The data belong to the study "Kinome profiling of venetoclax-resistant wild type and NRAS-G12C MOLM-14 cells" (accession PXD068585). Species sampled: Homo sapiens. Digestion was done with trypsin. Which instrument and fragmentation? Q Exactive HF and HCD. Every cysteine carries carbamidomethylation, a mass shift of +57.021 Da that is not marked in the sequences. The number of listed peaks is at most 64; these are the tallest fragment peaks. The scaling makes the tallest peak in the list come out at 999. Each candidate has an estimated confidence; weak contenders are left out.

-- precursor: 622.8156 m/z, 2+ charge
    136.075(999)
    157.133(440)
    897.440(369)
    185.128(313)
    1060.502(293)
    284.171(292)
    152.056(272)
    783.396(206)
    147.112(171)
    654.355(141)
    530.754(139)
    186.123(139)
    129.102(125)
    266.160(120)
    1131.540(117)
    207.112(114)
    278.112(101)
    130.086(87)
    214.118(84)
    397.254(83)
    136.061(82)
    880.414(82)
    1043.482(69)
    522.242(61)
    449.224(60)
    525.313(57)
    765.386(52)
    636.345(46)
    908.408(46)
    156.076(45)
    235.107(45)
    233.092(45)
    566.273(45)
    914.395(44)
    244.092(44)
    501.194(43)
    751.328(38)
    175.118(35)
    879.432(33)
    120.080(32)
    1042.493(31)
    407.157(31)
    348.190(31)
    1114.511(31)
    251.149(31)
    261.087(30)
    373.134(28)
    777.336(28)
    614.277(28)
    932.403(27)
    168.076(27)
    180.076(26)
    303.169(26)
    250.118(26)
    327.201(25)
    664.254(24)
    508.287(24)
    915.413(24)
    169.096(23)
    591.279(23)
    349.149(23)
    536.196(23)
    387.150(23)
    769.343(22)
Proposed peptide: LAYNEEQIHK
ID confidence: 0.99
Alternative assignments: none close
PTMs: none
Elemental formula: C55H85N15O18
Precursor error: -2.5 ppm
Intensity explained: 81%
Bond coverage: 9 of 9
Protein match: Serine/threonine-protein kinase TBK1 (TBK1, Q9UHD2)
Location: 575-584
Organism: Homo sapiens
Precursor neutral mass: 1243.617 Da
Ions assigned: 129.10 = y1-H2O | 130.09 = y1-NH3 | 136.08 = Y immonium | 147.11 = y1 | 157.13 = a2 | 185.13 = b2 | 207.11 = internal-AY-CO | 235.11 = internal-AY | 244.09 = internal-NE | 250.12 = internal-YN-CO | 251.15 = internal-IH | 266.16 = y2-H2O | 278.11 = internal-YN | 284.17 = y2 | 348.19 = b3 | 349.15 = internal-AYN | 373.13 = internal-NEE | 387.15 = internal-EEQ | 397.25 = y3 | 407.16 = internal-YNE | 449.22 = y7++ | 501.19 = internal-NEEQ | 508.29 = y4-NH3 | 522.24 = y8-NH3++ | 525.31 = y4 | 530.75 = y8++ | 536.20 = internal-YNEE | 566.27 = y9++ | 591.28 = b5 | 636.35 = y5-H2O | 654.36 = y5 | 765.39 = y6-H2O | 783.40 = y6 | 879.43 = y7-H2O | 880.41 = y7-NH3 | 897.44 = y7 | 1042.49 = y8-H2O | 1043.48 = y8-NH3 | 1060.50 = y8 | 1114.51 = y9-NH3 | 1131.54 = y9